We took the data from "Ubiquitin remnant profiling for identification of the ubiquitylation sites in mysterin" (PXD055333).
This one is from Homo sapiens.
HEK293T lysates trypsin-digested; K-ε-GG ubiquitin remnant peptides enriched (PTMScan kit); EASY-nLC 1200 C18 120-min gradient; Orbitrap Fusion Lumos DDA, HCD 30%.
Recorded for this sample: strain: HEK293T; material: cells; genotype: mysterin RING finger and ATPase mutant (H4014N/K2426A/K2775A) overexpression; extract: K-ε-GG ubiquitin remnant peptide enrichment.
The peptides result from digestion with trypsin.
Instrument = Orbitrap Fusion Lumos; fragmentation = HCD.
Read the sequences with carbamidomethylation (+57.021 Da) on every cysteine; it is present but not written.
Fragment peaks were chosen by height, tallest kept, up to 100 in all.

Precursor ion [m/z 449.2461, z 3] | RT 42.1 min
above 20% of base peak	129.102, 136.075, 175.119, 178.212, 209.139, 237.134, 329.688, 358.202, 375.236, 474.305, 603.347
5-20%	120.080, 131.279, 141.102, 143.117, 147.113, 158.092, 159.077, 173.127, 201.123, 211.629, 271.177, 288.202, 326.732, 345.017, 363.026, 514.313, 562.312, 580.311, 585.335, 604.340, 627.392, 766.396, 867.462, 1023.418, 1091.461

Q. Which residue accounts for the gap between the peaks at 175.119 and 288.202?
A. A gap of 113.083 fits leucine or isoleucine (L/I), residue mass 113.084.

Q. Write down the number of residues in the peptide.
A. Residue count: 10.

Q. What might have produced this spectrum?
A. HVK(+114.04)TYEVSLR (very high)

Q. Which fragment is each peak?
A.
- 136.075: Y immonium
- 158.092: y1-NH3
- 173.127: int(SL-CO)
- 175.119: y1
- 201.123: int(SL)
- 209.139: a2
- 237.134: b2
- 271.177: y2-NH3
- 288.202: y2
- 358.202: y3-NH3
- 375.236: y3
- 474.305: y4
- 562.312: b4-H2O
- 580.311: b4
- 585.335: y5-H2O
- 603.347: y5
- 766.396: y6
- 867.462: y7

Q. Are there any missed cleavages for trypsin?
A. There are none.

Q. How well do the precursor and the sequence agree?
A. The expected m/z is 449.2456, making the error +1.1 ppm.